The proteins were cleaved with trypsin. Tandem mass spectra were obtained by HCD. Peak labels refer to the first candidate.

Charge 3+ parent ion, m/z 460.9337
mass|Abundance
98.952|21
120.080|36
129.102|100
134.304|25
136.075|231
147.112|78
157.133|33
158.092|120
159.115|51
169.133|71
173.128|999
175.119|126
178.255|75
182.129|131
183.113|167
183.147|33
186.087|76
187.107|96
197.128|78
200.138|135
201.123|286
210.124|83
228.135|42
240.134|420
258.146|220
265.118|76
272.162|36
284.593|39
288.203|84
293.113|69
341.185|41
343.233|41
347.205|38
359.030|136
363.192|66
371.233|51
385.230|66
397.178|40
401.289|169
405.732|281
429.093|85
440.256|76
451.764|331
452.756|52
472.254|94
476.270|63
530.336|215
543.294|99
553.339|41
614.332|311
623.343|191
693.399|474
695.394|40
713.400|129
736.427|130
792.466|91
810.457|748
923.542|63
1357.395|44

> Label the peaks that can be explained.
m/z 129.102: y1-H2O
m/z 147.112: y1
m/z 173.128: a2
m/z 183.113: b2-H2O
m/z 197.128: int PV
m/z 201.123: b2
m/z 240.134: int ASV-H2O
m/z 258.146: int ASV
m/z 272.162: b3
m/z 341.185: b4-H2O
m/z 371.233: int LASV
m/z 385.230: y3
m/z 405.732: y8^2
m/z 440.256: b5-H2O
m/z 472.254: y4
m/z 543.294: y5
m/z 553.339: b6-H2O
m/z 614.332: y6
m/z 695.394: y7-H2O
m/z 713.400: y7
m/z 810.457: y8
m/z 923.542: y9

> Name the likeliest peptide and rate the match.
SLASVLPVAASHTK
Reliability: very high

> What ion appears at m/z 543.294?
The signal at m/z 543.294 is annotated y5: the last 5 residues (ASHTK), charge 1+.

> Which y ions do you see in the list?
y1, y3, y4, y5, y6, y7, y8 and y9.

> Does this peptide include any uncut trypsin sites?
None.